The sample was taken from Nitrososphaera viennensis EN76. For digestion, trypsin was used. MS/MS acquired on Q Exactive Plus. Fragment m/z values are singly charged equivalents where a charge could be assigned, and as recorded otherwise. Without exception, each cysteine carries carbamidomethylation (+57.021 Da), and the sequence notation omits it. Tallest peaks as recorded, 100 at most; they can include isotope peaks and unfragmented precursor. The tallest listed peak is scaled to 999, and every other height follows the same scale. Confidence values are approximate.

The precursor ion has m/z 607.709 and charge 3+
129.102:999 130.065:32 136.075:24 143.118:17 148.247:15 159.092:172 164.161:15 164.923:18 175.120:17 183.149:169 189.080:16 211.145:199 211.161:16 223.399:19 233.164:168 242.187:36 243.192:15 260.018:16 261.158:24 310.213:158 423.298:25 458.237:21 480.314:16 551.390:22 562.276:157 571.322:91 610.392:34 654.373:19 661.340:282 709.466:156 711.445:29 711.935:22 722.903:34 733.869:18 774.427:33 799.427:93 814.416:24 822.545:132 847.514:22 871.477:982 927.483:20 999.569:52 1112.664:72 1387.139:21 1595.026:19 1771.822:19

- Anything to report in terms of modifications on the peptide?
  None to report.

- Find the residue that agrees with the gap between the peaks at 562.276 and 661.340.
  Delta = 99.064; match: valine (V) (residue mass 99.068).

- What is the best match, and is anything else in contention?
  KTGLPLVLKPIVGSWGR (prob. 0.99)

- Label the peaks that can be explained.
  - y8, 871.477
- y6, 661.340
- int LP, 211.145
- Imm-W, 159.092
- int LP-CO, 183.149
- int PLV, 310.213
- y5, 562.276
- b7, 709.466
- b8, 822.545
- y10, 1112.664
- y9, 999.569
- int LK, 242.187
- b6, 610.392
- y7, 774.427
- y13²⁺, 711.445
- int LPLV, 423.298
- int PLVLK, 551.390
- y1, 175.120

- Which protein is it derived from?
  Lysine biosynthesis enzyme (lysX2, A0A060HKA9), residues 124 to 140.

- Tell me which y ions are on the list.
  y1, y5, y6, y7, y8, y9, y10 and y13.